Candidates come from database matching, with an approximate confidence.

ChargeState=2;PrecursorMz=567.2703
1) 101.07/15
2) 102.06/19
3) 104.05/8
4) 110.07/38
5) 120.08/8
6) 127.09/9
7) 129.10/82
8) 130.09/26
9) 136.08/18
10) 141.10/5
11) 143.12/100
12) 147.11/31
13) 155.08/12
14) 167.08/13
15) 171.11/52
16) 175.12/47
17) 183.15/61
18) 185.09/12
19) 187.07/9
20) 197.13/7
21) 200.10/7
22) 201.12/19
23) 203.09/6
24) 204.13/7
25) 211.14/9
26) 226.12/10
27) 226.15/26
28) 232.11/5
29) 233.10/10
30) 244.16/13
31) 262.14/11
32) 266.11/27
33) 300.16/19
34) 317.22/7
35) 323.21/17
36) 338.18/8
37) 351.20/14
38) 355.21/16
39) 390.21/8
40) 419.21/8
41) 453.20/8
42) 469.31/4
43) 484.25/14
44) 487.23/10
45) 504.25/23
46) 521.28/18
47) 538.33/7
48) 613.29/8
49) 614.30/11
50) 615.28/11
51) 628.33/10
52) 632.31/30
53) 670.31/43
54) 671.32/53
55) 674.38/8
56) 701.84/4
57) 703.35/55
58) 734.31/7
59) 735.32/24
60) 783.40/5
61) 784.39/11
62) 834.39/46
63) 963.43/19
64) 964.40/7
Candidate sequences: {"GLEMAQNSQR": "99%"}
Mods: none
Formula: C44H76N16O17S
Calculated mass: 1132.5295 Da
Precursor error: -3.0 ppm
Bonds covered: 7 of 9
Source protein: NADP-specific glutamate dehydrogenase (gdh, P00369)
Neutral mass: 1132.526 Da
Cleavage: one end was not made by the enzyme
Peak annotations:
175.12: y1
390.21: y3
504.25: y4
632.31: y5
703.35: y6
834.39: y7
963.43: y8
171.11: b2
300.16: b3
487.23: y4-NH3
614.30: y5-H2O
615.28: y5-NH3
143.12: a2
101.07: imm(Q)
102.06: imm(E)
104.05: imm(M)

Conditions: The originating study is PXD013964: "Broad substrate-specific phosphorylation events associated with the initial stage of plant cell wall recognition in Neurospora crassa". The sample was sourced from Neurospora crassa. Proteolysis was carried out with trypsin. The spectra were recorded on Q Exactive.